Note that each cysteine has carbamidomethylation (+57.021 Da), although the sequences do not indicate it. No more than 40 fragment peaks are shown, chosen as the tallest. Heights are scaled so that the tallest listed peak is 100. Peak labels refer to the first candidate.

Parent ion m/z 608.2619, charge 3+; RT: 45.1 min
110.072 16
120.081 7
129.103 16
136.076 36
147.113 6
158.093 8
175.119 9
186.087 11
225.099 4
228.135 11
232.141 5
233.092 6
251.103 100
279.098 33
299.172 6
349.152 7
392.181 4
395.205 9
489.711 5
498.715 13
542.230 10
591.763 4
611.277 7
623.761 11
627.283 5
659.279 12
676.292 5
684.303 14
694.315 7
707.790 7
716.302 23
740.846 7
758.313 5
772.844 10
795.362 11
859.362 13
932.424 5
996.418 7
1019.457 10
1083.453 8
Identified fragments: 175.119 y1; 232.141 y2; 395.205 y3; 611.277 y5; 758.313 y6; 859.362 y7; 996.418 y8; 498.715 y8++; 1083.453 y9; 542.230 y9++; 623.761 y10++; 659.279 y11++; 716.302 y12++; 772.844 y13++; 279.098 b2; 392.181 b3; 158.093 y1-NH3; 694.315 y6-CH4SO; 795.362 y7-CH4SO; 932.424 y8-CH4SO; 489.711 y8-H2O++; 1019.457 y9-CH4SO; 591.763 y10-CH4SO++; 627.283 y11-CH4SO++; 684.303 y12-CH4SO++; 707.790 y12-NH3++; 740.846 y13-CH4SO++; 251.103 a2; 186.087 int. NA; 225.099 int. SH; 228.135 int. IN; 299.172 int. INA; 349.152 int. NAY; 110.072 imm H; 136.076 imm Y
Sequences that fit:
- DYINAYSHTM[Oxidation]SEYGR | 99%
Chemical formula: C78H111N21O28S | Precursor mass error: +0.6 ppm | Measured neutral mass: 1821.764 Da

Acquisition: The analysed material came from Homo sapiens. The sample: material: bladder tissue; method: LC-MS/MS, Q Exactive HF. Digestion of the proteins employed trypsin. Ions fragmented via HCD.